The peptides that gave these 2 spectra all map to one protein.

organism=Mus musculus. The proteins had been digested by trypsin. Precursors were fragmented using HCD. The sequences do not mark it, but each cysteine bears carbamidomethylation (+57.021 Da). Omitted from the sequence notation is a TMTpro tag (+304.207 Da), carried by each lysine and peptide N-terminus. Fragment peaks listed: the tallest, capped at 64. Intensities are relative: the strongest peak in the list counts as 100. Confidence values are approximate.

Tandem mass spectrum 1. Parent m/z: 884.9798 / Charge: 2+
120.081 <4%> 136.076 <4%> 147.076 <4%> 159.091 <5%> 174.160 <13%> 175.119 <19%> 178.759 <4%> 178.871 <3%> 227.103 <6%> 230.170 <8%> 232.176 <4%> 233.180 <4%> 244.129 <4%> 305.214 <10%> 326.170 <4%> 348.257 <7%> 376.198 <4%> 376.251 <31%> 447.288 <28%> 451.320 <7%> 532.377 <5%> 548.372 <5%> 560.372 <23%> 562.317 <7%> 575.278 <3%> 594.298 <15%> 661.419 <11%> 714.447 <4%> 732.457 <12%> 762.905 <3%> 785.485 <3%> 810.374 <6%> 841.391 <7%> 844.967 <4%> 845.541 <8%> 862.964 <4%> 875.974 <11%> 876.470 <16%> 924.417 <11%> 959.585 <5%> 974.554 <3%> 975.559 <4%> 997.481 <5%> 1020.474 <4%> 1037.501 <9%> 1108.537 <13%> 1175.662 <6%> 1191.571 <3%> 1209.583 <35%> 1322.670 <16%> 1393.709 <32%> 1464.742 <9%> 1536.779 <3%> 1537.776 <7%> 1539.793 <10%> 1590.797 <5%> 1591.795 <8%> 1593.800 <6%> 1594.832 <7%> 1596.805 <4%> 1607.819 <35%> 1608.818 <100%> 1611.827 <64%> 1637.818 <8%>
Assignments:
175.119  y1
594.298  y5
810.374  y7
924.417  y8
1037.501  y9
1108.537  y10
1209.583  y11
1322.670  y12
1393.709  y13
376.251  b1
447.288  b2
560.372  b3
661.419  b4
732.457  b5
845.541  b6
959.585  b7
1175.662  b9
1594.832  b13
376.198  y3-NH3
1020.474  y9-NH3
1191.571  y11-H2O
714.447  b5-H2O
348.257  a1
532.377  a3
875.974  p-H2O²⁺
876.470  p-NH3²⁺
120.081  imm F
305.214  whole tag
Match: AAITALNSESNFAR
Confidence: 99%

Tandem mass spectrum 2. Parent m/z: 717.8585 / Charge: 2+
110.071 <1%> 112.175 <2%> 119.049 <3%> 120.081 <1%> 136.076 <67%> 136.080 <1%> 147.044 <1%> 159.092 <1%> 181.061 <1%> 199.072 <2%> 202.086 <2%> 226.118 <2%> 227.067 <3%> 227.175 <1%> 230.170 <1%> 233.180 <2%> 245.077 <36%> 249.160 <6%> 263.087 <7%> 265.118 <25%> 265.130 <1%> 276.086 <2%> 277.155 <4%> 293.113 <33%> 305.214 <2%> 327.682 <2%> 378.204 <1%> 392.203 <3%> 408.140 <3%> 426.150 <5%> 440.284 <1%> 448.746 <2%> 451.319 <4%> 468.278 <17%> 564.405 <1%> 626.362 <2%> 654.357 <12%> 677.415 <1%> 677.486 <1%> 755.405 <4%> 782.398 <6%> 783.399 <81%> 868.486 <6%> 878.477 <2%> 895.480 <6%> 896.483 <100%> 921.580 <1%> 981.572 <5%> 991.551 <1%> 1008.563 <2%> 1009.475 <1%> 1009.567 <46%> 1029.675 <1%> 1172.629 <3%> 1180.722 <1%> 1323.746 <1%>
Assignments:
263.087  y2
426.150  y3
468.278  b1
654.357  b2
783.399  b3
896.483  b4
1009.567  b5
1172.629  b6
245.077  y2-H2O
408.140  y3-H2O
878.477  b4-H2O
991.551  b5-H2O
440.284  a1
626.362  a2
755.405  a3
868.486  a4
981.572  a5
227.175  int(LI)
249.160  int(IY-CO)
265.118  int(YE-CO)
277.155  int(IY)
293.113  int(YE)
136.076  imm Y
159.092  imm W
305.214  whole tag
Match: YWELIYED
Confidence: 99%

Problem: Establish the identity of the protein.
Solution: Citrate synthase, mitochondrial (Cs, Q9CZU6).

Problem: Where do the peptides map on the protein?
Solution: AAITALNSESNFAR (170-183), YWELIYED (194-201).

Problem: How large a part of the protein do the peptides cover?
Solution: Together they cover 22 out of 464 residues (5%).